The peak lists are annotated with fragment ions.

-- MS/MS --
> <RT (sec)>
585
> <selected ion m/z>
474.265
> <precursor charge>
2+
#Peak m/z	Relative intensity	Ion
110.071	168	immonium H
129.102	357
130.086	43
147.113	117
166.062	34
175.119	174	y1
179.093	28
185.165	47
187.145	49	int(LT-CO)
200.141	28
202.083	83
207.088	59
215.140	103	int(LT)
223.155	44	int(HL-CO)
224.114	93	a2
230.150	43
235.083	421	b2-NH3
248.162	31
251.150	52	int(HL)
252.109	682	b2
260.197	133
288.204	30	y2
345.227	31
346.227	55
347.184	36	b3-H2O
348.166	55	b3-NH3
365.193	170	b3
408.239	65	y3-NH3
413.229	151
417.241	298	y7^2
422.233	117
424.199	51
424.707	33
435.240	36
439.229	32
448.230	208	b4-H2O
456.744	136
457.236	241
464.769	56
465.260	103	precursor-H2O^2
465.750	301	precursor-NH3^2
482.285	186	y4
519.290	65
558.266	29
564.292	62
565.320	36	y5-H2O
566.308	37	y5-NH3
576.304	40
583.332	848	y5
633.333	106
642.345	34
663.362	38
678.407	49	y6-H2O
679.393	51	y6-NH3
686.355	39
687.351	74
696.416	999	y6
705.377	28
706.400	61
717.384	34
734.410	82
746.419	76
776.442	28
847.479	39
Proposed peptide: NHLTGHLR
Assignment confidence: 99%
Modified residues: none; Molecular formula: C40H66N16O11; Calculated monoisotopic mass: 946.5097 Da; Cleavages seen: 6 of 7; Protein: Small ribosomal subunit protein uS15 (rpsO, F0RB85); Measured neutral mass: 946.515 Da; Order taken from the database: G5-H6

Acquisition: The study covers Cellulophaga lytica and Pseudosulfitobacter pseudonitzschiae. The sample: material: cells from agar colonies; medium: RMAR agar (1.2% agar). Proteins were proteolysed with trypsin. Instrument and fragmentation method: Orbitrap Exploris 480, HCD.